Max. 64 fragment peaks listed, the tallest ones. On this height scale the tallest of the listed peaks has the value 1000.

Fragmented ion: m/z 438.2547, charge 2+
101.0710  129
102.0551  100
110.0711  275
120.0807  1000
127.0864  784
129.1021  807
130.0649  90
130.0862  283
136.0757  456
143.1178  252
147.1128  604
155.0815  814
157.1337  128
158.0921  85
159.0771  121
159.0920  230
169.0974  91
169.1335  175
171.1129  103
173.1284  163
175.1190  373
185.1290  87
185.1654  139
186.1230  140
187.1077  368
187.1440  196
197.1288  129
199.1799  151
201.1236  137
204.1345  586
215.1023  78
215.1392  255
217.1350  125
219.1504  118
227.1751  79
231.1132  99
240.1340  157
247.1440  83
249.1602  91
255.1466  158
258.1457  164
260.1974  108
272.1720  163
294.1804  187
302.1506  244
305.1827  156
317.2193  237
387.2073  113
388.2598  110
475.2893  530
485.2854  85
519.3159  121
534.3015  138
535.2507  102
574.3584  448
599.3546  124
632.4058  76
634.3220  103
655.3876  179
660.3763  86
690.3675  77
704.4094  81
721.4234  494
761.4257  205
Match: GPFVSALGK
Certainty: 50%
Not ruled out: GPFVSAIGK, 50%
Precursor neutral mass: 874.495 Da
Matched peaks, assuming the first: y1 = 147.11, y2 = 204.13, y3 = 317.22, y4 = 388.26, y5 = 475.29, y6 = 574.36, y7 = 721.42, b2 = 155.08, b3 = 302.15, y1-H2O = 129.10, y1-NH3 = 130.09, y2-H2O = 186.12, y2-NH3 = 187.11, y7-NH3 = 704.41, a2 = 127.09, internal LG-CO = 143.12, internal AL-CO = 157.13, internal SA = 159.08, internal LG = 171.11, internal AL = 185.13, internal FV-CO = 219.15, internal VSA-H2O = 240.13, internal FV = 247.14, internal VSA = 258.15, immonium F = 120.08

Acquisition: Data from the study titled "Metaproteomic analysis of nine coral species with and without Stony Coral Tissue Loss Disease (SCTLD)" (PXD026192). Proteins were proteolysed with trypsin. The instrument was Orbitrap Fusion Lumos.